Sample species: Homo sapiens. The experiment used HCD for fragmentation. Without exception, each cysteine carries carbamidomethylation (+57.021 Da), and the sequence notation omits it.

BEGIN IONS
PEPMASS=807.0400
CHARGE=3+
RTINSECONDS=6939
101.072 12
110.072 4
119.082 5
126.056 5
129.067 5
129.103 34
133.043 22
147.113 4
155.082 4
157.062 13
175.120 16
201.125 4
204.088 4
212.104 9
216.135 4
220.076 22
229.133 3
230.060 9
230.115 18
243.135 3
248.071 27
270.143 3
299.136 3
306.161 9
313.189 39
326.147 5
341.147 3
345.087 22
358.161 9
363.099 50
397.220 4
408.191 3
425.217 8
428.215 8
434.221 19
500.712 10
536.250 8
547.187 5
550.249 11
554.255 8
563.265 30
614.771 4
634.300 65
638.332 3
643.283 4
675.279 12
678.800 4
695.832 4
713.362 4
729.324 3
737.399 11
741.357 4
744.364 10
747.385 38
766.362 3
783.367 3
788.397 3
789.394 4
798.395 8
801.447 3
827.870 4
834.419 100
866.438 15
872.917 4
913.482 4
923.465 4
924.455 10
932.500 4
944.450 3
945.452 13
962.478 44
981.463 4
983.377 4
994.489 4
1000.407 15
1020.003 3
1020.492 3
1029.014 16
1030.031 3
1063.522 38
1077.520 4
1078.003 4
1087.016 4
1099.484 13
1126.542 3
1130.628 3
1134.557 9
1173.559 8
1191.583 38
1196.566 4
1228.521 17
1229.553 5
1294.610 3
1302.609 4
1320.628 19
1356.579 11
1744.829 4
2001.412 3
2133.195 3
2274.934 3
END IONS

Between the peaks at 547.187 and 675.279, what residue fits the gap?
For a gap of 128.092, the match is lysine (K), with residue mass 128.095.

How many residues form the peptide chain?
Peptide length = 23 residues.

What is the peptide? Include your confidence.
CSDPSKPGGNVEGATQSLAEQMR, confident

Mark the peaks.
101.07: Q immonium | 129.07: internal-GA | 133.04: a1 | 155.08: internal-PG | 175.12: y1 | 201.13: internal-SL | 212.10: internal-PGG | 216.14: internal-SK | 220.08: a2 | 230.06: b2-18 | 230.12: internal-TQ | 248.07: b2 | 306.16: y2 | 313.19: internal-PSK | 326.15: internal-PGGN | 345.09: b3-18 | 363.10: b3 | 425.22: internal-PGGNV | 428.22: internal-DPSK | 434.22: y3 | 500.71: b10(2+) | 547.19: b5 | 550.25: b11(2+) | 563.27: y4 | 614.77: b12(2+) | 634.30: y5 | 643.28: b13(2+) | 675.28: b6 | 678.80: b14(2+) | 729.32: b15(2+) | 747.39: y6 | 827.87: b17-18(2+) | 834.42: y7 | 872.92: y17(2+) | 945.45: y8-17 | 962.48: y8 | 1020.00: y20-18(2+) | 1020.49: y20-17(2+) | 1029.01: y20(2+) | 1063.52: y9 | 1077.52: y21-18(2+) | 1078.00: y21-17(2+) | 1099.48: b11 | 1134.56: y10 | 1191.58: y11 | 1228.52: b12 | 1302.61: y12-18 | 1320.63: y12 | 1356.58: b14 | 1744.83: y17

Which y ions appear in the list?
y1, y2, y3, y4, y5, y6, y7, y8, y9, y10, y11, y12, y17 and y20.